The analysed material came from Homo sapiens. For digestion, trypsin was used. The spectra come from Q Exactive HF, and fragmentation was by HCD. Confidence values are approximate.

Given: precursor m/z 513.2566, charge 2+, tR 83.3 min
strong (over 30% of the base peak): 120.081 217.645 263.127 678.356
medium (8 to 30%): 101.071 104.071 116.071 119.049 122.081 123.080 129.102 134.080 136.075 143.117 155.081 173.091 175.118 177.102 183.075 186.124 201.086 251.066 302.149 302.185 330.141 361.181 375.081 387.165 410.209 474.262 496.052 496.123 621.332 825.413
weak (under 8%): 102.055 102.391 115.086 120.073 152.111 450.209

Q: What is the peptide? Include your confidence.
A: {"EAFGFIE(cam)R": "probable"}

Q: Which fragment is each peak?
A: a1 = 102.06, immonium F = 120.08, a2 = 173.09, y1 = 175.12, b2-H2O = 183.08, b2 = 201.09, b3-H2O = 330.14, y2 = 361.18, b4-H2O = 387.17, y3 = 474.26, y4 = 621.33, y5 = 678.36, y6 = 825.41

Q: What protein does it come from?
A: Cold shock domain-containing protein E1 (CSDE1, O75534), residues 195 to 202.

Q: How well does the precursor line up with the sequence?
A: Taking 513.2562 as the calculated m/z, the error equals +0.8 ppm.

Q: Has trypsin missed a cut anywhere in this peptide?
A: None were missed.